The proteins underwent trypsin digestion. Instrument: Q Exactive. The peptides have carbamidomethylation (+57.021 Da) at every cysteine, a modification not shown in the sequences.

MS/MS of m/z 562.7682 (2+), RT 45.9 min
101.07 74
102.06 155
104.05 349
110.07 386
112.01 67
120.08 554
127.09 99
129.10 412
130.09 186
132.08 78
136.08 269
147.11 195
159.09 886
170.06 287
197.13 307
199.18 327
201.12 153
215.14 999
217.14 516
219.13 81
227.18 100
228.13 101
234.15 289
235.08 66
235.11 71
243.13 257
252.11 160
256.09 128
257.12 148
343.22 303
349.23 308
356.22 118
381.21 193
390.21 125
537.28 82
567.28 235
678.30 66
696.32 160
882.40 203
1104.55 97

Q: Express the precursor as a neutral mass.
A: In daltons, 1123.522, from (m/z − 1.00728) × 2.

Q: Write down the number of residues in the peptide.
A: It contains 9 residues.

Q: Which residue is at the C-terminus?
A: That is lysine (K).

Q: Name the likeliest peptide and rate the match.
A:
#1 EIWEADFSK, probability 0.99

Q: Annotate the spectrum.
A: 102.06 a1, 120.08 Imm-F, 129.10 y1-H2O, 130.09 y1-NH3, 147.11 y1, 159.09 Imm-W, 215.14 a2, 234.15 y2, 235.11 int(FS), 243.13 b2, 381.21 y3, 567.28 y5, 678.30 y6-H2O, 696.32 y6, 882.40 y7

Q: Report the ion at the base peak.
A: The peak at m/z 215.14 is the ion a2, which here means the first 2 residues (EI), charge 1+, minus CO.